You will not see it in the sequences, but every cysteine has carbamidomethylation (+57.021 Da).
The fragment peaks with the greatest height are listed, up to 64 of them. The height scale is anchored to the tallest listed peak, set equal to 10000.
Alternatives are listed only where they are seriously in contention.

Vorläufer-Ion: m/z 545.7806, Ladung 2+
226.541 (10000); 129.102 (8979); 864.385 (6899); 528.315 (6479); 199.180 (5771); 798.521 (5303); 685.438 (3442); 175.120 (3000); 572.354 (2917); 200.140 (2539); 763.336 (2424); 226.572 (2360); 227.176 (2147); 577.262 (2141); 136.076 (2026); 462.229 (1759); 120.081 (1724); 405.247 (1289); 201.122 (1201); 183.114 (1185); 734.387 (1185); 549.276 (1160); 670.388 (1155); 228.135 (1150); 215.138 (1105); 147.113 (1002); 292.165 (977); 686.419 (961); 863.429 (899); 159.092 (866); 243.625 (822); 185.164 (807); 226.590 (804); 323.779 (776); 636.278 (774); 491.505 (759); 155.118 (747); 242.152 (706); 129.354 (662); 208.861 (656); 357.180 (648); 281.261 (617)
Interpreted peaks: y1 +R at 175.120 | y4 +ASE at 462.229 | y5 +D at 577.262 | y6 +W at 763.336 | y7 +T at 864.385 | b2 +LI at 227.176 | a2 at 199.180 | Imm-W at 159.092
Potential peptides:
1. LITWDASER - 0.99
Modified residues: none; Elemental formula: C48H75N13O16; Share of listed intensity explained: 27%; Residues whose order the peaks leave open: A6-E8
Likely co-fragmented peptide: YKLLGGLAVR/2 at m/z 545.34, with b2 at 292.165 | b3 at 405.247 | y6 at 572.354 | y7 at 685.438 | y8 at 798.521

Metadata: Material from Fomitopsis pinicola was analysed. Shotgun proteomics compared the brown-rot fungus Fomitopsis pinicola grown in solid-state culture on pine wood under normoxia (air) and anoxia (nitrogen). The aim was to characterise the molecular changes, including wood-degrading enzymes, induced by each atmosphere. Protease: trypsin. What were the spectra measured on? Orbitrap Exploris 480.